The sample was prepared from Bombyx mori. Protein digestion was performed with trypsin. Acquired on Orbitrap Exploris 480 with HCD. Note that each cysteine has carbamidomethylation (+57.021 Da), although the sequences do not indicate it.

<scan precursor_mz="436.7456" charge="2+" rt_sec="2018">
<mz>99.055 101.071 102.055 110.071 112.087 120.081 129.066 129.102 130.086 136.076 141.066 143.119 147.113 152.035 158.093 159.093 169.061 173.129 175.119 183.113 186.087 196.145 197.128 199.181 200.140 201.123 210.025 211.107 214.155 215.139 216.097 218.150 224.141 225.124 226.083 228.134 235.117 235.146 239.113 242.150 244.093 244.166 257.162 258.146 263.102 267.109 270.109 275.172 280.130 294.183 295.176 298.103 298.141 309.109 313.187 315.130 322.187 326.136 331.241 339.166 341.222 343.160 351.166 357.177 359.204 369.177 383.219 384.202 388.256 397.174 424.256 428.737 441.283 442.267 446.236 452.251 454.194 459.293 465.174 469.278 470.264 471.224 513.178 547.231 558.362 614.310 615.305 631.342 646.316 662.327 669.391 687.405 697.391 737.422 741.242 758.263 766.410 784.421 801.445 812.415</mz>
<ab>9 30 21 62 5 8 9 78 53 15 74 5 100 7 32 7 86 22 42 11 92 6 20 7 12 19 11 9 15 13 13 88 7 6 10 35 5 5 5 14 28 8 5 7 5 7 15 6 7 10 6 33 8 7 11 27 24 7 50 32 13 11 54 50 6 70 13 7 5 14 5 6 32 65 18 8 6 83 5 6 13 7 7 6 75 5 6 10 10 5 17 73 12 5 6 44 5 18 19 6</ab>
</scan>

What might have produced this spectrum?
ANEVQIAK (99%)

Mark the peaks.
Imm-Q at 101.071, Imm-E at 102.055, y1-H2O at 129.102, y1-NH3 at 130.086, y1 at 147.113, a2 at 158.093, b2-NH3 at 169.061, b2 at 186.087, y2-H2O at 200.140, y2-NH3 at 201.123, internal QI-CO at 214.155, internal NE-CO at 216.097, y2 at 218.150, internal NE-H2O at 226.083, internal VQ at 228.134, internal QI at 242.150, internal NE at 244.093, b3-NH3 at 298.103, internal QIA at 313.187, b3 at 315.130, internal EVQ-H2O at 339.166, internal VQI at 341.222, internal NEV at 343.160, internal EVQ at 357.177, b4-NH3 at 397.174, y4-H2O at 441.283, y4-NH3 at 442.267, y4 at 459.293, internal EVQI at 470.264, y5 at 558.362, y6-H2O at 669.391, y6 at 687.405, y7-NH3 at 784.421, y7 at 801.445